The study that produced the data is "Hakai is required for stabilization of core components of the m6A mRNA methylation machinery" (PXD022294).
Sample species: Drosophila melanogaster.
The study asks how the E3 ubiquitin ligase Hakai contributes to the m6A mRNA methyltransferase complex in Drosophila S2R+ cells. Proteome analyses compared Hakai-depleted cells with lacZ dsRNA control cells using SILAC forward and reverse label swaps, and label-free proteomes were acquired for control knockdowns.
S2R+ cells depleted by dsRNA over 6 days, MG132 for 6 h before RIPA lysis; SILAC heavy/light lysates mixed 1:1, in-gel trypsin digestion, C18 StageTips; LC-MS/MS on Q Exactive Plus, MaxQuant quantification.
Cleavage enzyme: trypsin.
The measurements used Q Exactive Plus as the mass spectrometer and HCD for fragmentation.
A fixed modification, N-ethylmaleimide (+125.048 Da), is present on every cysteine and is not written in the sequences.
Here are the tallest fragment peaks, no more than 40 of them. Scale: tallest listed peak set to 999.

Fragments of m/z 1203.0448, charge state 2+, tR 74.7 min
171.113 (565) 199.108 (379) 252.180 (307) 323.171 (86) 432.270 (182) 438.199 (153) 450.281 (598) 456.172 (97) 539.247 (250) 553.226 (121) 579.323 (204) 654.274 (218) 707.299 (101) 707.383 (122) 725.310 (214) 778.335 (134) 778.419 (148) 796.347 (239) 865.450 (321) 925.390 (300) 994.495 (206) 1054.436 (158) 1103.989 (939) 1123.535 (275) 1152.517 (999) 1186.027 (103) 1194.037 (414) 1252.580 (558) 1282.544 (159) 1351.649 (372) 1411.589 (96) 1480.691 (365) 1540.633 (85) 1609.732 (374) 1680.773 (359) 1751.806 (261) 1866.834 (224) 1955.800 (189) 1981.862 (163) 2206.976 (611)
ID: TPPQDDAAEEVEEESAQEPTPK[+8.0142] (very high)
Modified residues: a heavy SILAC label on K22
Formula: C93[13C]6H153N23[15N]2O44
Theoretical neutral mass: 2404.0645 Da
Precursor mass error: +4.4 ppm
Explained intensity: 99%
Cleavages seen: 18 of 21
Source protein: Regulator of chromosome condensation (Rcc1, P25171)
Protein's organism: Drosophila melanogaster
Precursor neutral mass: 2404.075 Da
Ion assignments:
a2: 171.113
b2: 199.108
y2: 252.180
internal PPQ: 323.171
y4-H2O: 432.270
internal PPQD: 438.199
y4: 450.281
internal PQDD: 456.172
b5: 539.247
internal PPQDD: 553.226
y5: 579.323
b6: 654.274
b7-H2O: 707.299
y6: 707.383
b7: 725.310
b8-H2O: 778.335
y7: 778.419
b8: 796.347
y8: 865.450
b9: 925.390
y9: 994.495
b10: 1054.436
y20 2+: 1103.989
y10: 1123.535
y21 2+: 1152.517
precursor-H2O 2+: 1194.037
y11: 1252.580
b12: 1282.544
y12: 1351.649
b13: 1411.589
y13: 1480.691
b14: 1540.633
y14: 1609.732
y15: 1680.773
y16: 1751.806
y17: 1866.834
b18: 1955.800
y18: 1981.862
y20: 2206.976